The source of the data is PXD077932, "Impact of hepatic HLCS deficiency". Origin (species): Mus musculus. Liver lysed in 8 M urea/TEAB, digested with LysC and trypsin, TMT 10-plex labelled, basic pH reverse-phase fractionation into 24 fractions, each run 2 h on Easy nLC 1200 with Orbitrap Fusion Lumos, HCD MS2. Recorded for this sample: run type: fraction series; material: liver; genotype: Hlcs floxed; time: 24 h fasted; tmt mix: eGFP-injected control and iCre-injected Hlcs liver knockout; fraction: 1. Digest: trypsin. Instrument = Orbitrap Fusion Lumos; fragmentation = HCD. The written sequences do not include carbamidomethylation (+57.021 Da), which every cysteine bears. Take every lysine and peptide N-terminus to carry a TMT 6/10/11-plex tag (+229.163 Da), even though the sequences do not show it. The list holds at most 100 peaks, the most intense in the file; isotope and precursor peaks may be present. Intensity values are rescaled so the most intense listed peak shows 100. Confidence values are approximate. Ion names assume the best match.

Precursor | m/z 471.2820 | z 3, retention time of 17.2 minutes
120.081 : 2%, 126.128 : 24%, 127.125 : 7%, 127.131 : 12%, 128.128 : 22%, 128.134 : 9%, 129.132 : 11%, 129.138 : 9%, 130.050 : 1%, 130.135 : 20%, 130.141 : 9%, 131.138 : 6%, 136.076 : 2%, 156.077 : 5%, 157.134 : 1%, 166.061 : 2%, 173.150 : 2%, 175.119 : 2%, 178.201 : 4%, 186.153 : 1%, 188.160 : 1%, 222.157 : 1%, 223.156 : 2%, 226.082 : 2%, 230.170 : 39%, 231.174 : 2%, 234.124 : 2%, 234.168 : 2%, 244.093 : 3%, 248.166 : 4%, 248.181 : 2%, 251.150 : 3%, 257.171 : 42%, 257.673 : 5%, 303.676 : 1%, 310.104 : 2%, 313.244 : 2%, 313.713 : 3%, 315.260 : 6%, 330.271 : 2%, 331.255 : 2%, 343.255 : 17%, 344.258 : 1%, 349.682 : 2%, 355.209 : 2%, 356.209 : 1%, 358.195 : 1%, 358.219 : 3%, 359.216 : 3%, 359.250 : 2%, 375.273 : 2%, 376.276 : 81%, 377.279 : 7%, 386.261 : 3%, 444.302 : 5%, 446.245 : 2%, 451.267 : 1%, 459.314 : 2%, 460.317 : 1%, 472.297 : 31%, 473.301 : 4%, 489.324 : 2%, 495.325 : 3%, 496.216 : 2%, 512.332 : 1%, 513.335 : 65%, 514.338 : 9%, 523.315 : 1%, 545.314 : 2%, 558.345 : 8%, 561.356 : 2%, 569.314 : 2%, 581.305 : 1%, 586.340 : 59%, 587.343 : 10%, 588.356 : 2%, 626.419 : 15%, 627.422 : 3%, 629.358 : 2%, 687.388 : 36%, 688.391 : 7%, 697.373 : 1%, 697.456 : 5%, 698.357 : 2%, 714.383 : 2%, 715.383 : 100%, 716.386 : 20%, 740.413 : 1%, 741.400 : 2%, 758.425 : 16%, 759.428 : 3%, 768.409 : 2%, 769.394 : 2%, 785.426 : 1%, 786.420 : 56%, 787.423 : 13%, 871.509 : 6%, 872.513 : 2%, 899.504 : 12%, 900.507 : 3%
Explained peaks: [(715.383, "b4"), (376.276, "y1"), (513.335, "y2"), (586.340, "b3"), (786.420, "b5"), (257.171, "y2^2+"), (230.170, "intact tag"), (687.388, "a4"), (126.128, "tag reporter"), (128.128, "tag reporter"), (130.135, "tag reporter"), (716.386, "b4 isotope"), (343.255, "b1"), (758.425, "a5"), (626.419, "y3"), (787.423, "b5 isotope"), (127.131, "tag reporter"), (899.504, "b6"), (129.132, "tag reporter"), (587.343, "b3 isotope"), (130.141, "tag reporter"), (129.138, "tag reporter"), (128.134, "tag reporter"), (514.338, "y2 isotope"), (558.345, "a3"), (688.391, "a4 isotope"), (377.279, "y1 isotope"), (127.125, "tag reporter"), (315.260, "a1"), (131.138, "tag reporter"), (871.509, "a6"), (257.673, "y2^2+ isotope"), (697.456, "y4"), (444.302, "a2"), (759.428, "a5 isotope"), (495.325, "y2-18"), (900.507, "b6 isotope"), (313.713, "y3^2+"), (251.150, "internal-LH"), (244.093, "internal-EN"), (627.422, "y3 isotope"), (226.082, "internal-EN-18"), (698.357, "b4-17"), (769.394, "b5-17"), (569.314, "b3-17"), (231.174, "intact tag isotope"), (359.250, "y1-17"), (872.513, "a6 isotope"), (768.409, "b5-18"), (223.156, "internal-LH-28"), (344.258, "b1 isotope"), (697.373, "b4-18")]
Sequence: LENEALHK
Confidence: 0.99
PTMs: only the fixed ones | Formula: C57[13C]8H108N14[15N]2O18 | Calculated mass: 1410.8237 Da | Error: +0.4 ppm | From protein: Shootin-1 (Shtn1, Q8K2Q9) | Organism: Mus musculus